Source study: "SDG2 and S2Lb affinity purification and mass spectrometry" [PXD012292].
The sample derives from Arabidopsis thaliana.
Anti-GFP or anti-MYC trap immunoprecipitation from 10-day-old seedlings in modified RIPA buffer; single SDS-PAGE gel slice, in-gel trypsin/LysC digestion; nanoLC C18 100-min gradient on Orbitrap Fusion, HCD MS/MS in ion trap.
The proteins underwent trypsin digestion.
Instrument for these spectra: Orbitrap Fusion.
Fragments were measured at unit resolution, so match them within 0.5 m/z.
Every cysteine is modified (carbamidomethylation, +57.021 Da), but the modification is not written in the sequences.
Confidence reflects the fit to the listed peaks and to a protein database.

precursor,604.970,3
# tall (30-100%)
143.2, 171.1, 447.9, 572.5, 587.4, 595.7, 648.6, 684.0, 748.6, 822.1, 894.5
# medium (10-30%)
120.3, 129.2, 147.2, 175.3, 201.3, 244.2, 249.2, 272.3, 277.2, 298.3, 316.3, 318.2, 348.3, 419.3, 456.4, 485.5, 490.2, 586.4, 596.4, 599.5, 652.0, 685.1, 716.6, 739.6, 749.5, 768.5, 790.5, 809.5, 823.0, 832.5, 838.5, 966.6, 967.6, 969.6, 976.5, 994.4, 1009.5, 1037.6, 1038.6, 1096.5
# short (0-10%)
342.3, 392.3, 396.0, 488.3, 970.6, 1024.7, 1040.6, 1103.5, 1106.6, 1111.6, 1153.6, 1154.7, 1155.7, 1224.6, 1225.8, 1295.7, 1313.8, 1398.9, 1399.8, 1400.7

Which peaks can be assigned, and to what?
147.2 y(1)
244.2 y(2)
832.5 y(7)
969.6 y(8)
485.5 y(8)++
1040.6 y(9)
1153.6 y(10)
1224.6 y(11)
1295.7 y(12)
648.6 y(12)++
684.0 y(13)++
456.4 y(13)+++
748.6 y(14)++
822.1 y(15)++
171.1 b(2)
318.2 b(3)
129.2 y(1)-H2O
739.6 y(14)-H2O++
595.7 b(12)-H2O++
143.2 a(2)
419.3 a(4)
120.3 imm(F)
970.6 y(8) 13C
1154.7 y(10) 13C

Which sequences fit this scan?
AVFEAAALAHPEM(+15.99)QSPK
Est. probability: 99%

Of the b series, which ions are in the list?
b2 and b3.

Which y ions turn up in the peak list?
y1, y2, y7, y8, y9, y10, y11, y12, y13, y14 and y15.

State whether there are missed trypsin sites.
No, none.